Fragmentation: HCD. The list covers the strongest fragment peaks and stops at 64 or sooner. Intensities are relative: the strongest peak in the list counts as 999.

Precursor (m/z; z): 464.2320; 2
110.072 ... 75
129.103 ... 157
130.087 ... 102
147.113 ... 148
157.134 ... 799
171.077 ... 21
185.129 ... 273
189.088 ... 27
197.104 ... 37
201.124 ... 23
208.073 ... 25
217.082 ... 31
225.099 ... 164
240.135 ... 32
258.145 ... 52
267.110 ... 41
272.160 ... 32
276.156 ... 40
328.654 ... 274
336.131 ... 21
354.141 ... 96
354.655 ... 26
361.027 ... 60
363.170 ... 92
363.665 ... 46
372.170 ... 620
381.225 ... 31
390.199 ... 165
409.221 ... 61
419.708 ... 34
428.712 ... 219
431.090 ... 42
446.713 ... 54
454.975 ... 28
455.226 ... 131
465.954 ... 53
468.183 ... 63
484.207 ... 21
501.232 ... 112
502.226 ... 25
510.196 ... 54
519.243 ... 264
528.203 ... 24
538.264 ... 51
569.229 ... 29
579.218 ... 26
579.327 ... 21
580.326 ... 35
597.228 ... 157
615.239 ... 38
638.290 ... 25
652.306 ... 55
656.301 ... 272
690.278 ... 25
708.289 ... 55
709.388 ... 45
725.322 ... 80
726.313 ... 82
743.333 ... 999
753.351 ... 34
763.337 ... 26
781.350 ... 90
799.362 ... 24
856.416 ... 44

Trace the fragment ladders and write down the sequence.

The 2+ precursor at m/z 464.2320 corresponds to a neutral mass of 926.449 Da.

The y series goes from the C-terminus, and its starting value is water plus a proton (19.018):
y1 147.113: +128.095 = K
y2 276.156: +129.043 = E
y3 390.199: +114.043 = N
y4 519.243: +129.044 = E
y5 656.301: +137.058 = H
y6 743.333: +87.032 = S
y7 856.416: +113.083 = L/I
Last y ion to whole peptide (MH+): 71.04 = A

We read the b series from the N-terminus, starting from a proton (1.007):
b2 185.129: +184.122 = perhaps A + L/I (order unknown)
b3 272.160: +87.031 = S
b4 409.221: +137.061 = H
b5 538.264: +129.043 = E
b6 652.306: +114.042 = N
b7 781.350: +129.044 = E
What remains between the final b ion and the whole peptide (MH+, less water)? 128.10 = K

Peptide matched to the spectrum: ALSHENEK, computed mass 926.446 Da. Caveat: nothing in these steps tells L from I.

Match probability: 99%
Peak labels:
- 110.07: imm. H
- 129.10: y1-H2O
- 130.09: y1-NH3
- 147.11: y1
- 157.13: a2
- 185.13: b2
- 197.10: int SH-CO
- 201.12: int LS
- 225.10: int SH
- 258.15: y2-H2O
- 267.11: int HE
- 272.16: b3
- 276.16: y2
- 328.65: y5(2+)
- 336.13: int SHE-H2O
- 354.14: int SHE
- 372.17: y6(2+)
- 381.23: a4
- 390.20: y3
- 409.22: b4
- 419.71: y7-H2O(2+)
- 428.71: y7(2+)
- 455.23: prec-H2O(2+)
- 468.18: int SHEN
- 501.23: y4-H2O
- 510.20: int HENE
- 519.24: y4
- 538.26: b5
- 638.29: y5-H2O
- 652.31: b6
- 656.30: y5
- 725.32: y6-H2O
- 726.31: y6-NH3
- 743.33: y6
- 753.35: a7
- 763.34: b7-H2O
- 781.35: b7
- 856.42: y7